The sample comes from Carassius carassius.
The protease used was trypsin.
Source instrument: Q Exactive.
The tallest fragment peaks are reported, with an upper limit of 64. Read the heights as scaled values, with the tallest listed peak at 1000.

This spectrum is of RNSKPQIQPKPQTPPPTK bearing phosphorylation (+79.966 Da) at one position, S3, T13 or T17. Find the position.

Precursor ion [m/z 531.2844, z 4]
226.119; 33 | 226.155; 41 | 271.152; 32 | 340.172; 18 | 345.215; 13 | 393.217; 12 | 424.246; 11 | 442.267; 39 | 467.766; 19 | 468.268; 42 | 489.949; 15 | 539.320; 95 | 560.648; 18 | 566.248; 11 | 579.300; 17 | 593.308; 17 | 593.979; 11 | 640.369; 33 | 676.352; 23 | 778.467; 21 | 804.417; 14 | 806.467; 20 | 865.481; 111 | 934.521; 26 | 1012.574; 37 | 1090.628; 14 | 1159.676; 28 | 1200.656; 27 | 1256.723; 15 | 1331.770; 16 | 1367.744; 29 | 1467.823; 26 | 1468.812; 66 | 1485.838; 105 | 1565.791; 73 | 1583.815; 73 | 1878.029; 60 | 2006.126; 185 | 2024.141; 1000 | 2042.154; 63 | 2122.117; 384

When tested against y6 at 640.369, y8 at 865.481 and y12 at 1331.770, the placement at S3 holds and the placement at T13 does not. On the basis of y5 at 539.320, y8 at 865.481 and b13 at 1583.815, the site that fits is S3, not T17. The modification sits at S3, so the peptide is RNS(+79.97)KPQIQPKPQTPPPTK.

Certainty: confident
Fragment matches: 2122.117 prec, 865.481 y8, 1485.838 b13-H3PO4, 539.320 y5, 1565.791 b13-H2O, 1583.815 b13, 1878.029 b17-H3PO4, 468.268 b4-H3PO4, 442.267 y4, 640.369 y6, 271.152 b2, 1159.676 b10-H3PO4, 934.521 b8-H3PO4, 806.467 b7-H3PO4, 467.766 b8-H3PO4++, 340.172 b3-H3PO4, 593.308 b15+++, 1331.770 y12, 1256.723 b11-H3PO4, 1090.628 y10, 345.215 y3, 393.217 internal TPPP, 566.248 b4